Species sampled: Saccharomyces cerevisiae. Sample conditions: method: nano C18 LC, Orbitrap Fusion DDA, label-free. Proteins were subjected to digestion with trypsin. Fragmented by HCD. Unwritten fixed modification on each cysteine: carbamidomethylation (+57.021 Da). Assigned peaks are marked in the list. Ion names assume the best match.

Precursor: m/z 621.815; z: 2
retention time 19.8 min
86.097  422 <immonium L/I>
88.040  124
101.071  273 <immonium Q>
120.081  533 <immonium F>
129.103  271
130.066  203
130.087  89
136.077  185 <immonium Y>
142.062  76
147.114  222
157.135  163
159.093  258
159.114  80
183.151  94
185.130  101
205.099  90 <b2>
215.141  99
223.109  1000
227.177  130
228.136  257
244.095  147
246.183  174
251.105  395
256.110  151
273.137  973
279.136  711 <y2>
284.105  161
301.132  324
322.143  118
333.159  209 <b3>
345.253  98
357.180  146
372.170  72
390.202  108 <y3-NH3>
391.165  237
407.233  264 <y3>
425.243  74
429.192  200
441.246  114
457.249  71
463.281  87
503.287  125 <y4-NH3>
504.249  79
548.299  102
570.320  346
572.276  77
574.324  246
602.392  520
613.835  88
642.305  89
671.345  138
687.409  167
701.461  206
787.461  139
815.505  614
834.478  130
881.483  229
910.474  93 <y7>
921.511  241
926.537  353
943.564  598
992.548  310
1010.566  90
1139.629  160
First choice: FGQFNEIKPY - uncertain, 50%
Neutral mass: 1241.615 Da